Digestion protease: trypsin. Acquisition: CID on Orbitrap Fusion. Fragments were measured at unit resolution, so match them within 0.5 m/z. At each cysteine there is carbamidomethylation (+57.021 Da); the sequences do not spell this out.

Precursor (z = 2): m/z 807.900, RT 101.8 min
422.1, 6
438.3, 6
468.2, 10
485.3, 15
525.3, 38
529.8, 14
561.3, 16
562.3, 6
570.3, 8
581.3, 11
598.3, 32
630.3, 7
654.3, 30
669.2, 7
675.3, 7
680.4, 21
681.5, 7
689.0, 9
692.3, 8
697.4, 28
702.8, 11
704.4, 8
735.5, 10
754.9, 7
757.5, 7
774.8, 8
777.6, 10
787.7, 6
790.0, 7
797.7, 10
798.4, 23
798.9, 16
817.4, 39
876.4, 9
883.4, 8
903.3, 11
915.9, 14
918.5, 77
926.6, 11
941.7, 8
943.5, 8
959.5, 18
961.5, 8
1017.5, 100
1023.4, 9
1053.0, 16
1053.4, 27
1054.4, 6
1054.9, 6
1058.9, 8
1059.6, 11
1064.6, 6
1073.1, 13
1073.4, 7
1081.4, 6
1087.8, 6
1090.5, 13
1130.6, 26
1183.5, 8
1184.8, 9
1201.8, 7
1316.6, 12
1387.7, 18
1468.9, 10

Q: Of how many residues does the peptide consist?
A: 14 residues.

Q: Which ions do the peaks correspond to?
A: y3 +QYK (438.3), y4 +S (525.3), y5 +E (654.3), y6 +Y (817.4), y7 +T (918.5), y8 +V (1017.5), y9 +I (1130.6), y11 +DA (1316.6), y12 +A (1387.7), b5 (485.3), b6 +I (598.3), b7 +V (697.4), b8 +T (798.4), b9 +Y (961.5), b10 +E (1090.5), b5-NH3 (468.2), b6-NH3 (581.3), b7-NH3 (680.4), b9-H2O (943.5), b10-NH3 (1073.4), a6 (570.3), precursor-H2O++ (798.9), b7-NH3 M+1 (681.5)

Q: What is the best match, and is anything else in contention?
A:
1. NLADAIVTYESQYK | 0.99

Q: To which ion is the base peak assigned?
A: At m/z 1017.5 the ion is y8, which denotes the last 8 residues (VTYESQYK), charge 1+.